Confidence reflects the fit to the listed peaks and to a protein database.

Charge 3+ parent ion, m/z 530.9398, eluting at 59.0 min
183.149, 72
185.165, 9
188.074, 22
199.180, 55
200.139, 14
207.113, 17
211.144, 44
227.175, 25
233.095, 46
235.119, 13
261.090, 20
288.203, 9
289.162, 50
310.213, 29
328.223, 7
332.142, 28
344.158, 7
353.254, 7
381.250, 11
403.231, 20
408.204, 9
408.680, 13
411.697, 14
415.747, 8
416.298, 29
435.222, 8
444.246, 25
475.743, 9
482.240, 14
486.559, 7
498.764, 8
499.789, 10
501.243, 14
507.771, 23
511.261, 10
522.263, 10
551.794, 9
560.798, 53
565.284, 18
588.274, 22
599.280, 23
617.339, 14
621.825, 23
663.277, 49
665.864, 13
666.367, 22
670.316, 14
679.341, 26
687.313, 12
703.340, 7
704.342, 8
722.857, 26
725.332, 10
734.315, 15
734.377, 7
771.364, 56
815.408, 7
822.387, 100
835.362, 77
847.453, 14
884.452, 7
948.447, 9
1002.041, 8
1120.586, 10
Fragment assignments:
233.095 a2
261.090 b2
289.162 y2
310.213 internal-PIV
381.250 internal-PIVA
411.697 y7^2
444.246 y12^3
475.743 y8^2
501.243 y4
511.261 y9^2
551.794 y10-H2O^2
560.798 y10^2
588.274 y5
617.339 y11^2
665.864 y12^2
725.332 y6
822.387 y7
1120.586 y10
First choice: MEPIVAKPHSPDNR - 99%
Modifications: none | Molecular formula: C68H111N21O21S | Mass error: -0.5 ppm | Backbone bonds with an ion: 10 of 13 | Protein: 3-isopropylmalate dehydratase, large subunit, putative (CT0614, Q8KER8)
Probable co-eluting peptide: ILTAPM(ox)EDR (2+, m/z 531.27): b2 227.175, b3 328.223, y5 663.277, y6 734.315, y7 835.362, y8 948.447

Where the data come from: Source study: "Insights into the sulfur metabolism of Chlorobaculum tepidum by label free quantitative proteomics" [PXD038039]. Sample from Chlorobaculum tepidum TLS. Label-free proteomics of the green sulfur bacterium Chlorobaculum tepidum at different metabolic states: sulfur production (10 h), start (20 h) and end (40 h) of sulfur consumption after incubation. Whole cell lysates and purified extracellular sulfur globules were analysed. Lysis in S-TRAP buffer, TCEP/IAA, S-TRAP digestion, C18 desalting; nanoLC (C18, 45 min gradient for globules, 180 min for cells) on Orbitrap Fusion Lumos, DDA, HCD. Recorded for this sample: material: whole cell lysate; time: 40 hours post incubation. Enzyme used for proteolysis: trypsin. The technique used to fragment the peptides was HCD.